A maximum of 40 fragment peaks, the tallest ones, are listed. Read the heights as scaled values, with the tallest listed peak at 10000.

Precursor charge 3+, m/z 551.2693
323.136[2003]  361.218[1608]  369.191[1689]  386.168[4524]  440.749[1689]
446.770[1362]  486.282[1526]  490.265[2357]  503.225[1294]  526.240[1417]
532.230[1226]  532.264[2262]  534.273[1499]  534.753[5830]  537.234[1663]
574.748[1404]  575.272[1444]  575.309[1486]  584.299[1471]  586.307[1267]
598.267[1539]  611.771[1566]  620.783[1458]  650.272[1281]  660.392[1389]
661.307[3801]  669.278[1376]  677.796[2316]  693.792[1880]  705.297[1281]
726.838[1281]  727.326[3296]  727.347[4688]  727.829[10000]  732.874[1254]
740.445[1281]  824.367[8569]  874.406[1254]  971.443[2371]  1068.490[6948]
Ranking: {"VVVNGN[Deamidated]PFYEYGHR": "weak", "VVVN[Deamidated]GNPFYEYGHR": "weak"}
These differ only in where the modification sits.
Protein: Galectin-4 (LGALS4, P56470); Location: 114-127; Taxon: Homo sapiens; Precursor neutral mass: 1650.786 Da
Peak identities (best match):
323.136[2003](n/a)  361.218[1608](n/a)  369.191[1689](n/a)  386.168[4524](VNGN[Deamidated] internal)  440.749[1689](n/a)
446.770[1362](n/a)  486.282[1526](n/a)  490.265[2357](n/a)  503.225[1294](n/a)  526.240[1417](y8-NH3(2+))
532.230[1226](n/a)  532.264[2262](y4)  534.273[1499](n/a)  534.753[5830](y8(2+))  537.234[1663](PFYE internal)
574.748[1404](n/a)  575.272[1444](n/a)  575.309[1486](n/a)  584.299[1471](b6)  586.307[1267](n/a)
598.267[1539](n/a)  611.771[1566](y10-H2O(2+))  620.783[1458](y10(2+))  650.272[1281](n/a)  660.392[1389](n/a)
661.307[3801](y5)  669.278[1376](y11-NH3(2+))  677.796[2316](y11(2+))  693.792[1880](n/a)  705.297[1281](n/a)
726.838[1281](n/a)  727.326[3296](y12(2+))  727.347[4688](n/a)  727.829[10000](n/a)  732.874[1254](n/a)
740.445[1281](n/a)  824.367[8569](y6)  874.406[1254](n/a)  971.443[2371](y7)  1068.490[6948](y8)

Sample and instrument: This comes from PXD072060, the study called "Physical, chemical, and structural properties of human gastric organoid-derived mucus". The study's record names Homo sapiens and Sus scrofa domesticus. The digesting enzyme was trypsin. Tandem mass spectra were obtained on Bruker Daltonics timsTOF series.